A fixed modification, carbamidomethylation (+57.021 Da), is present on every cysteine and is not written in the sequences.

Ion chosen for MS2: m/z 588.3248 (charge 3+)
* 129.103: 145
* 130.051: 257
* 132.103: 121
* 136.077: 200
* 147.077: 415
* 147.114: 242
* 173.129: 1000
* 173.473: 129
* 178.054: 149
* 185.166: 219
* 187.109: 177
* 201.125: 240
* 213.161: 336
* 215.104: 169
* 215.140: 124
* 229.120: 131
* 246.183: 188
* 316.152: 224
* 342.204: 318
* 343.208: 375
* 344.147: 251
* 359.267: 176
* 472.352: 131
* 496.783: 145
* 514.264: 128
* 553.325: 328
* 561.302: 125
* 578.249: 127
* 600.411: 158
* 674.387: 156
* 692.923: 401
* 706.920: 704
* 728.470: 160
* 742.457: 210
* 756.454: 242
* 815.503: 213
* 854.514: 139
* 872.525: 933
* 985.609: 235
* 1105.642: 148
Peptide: SIDVEYALGSQQIIVK (prob. 99%)
Mods: none | Formula: C79H131N19O26 | Calculated monoisotopic mass: 1761.9513 Da | Precursor error: +0.7 ppm | Matched intensity: 55% | Cleavages seen: 11 of 15 | Neutral mass: 1761.953 Da
Peaks accounted for:
a2	173.129
y8	872.525
int(IV)	213.161
int(DVE)	344.147
y1	147.114
b2	201.125
y9	985.609
b3	316.152
int(IV-28)	185.166
y7	815.503
Y immonium	136.077
y2	246.183
int(DV-28)	187.109
y3	359.267
int(DV)	215.104
y6	728.470
y5	600.411
y1-18	129.103
y8-18	854.514
y4	472.352
int(ID)	229.120

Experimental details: The biological material was derived from Candidatus Kuenenia stuttgartensis. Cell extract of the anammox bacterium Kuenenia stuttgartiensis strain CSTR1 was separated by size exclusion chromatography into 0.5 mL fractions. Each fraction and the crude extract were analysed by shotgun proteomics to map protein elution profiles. The sample: run type: fraction series; strain: CSTR1; material: cell extract; extract: size exclusion fraction F3 (0.5 mL); fraction: F3. The sample was digested using trypsin. MS instrument: Orbitrap Fusion | fragmentation: HCD.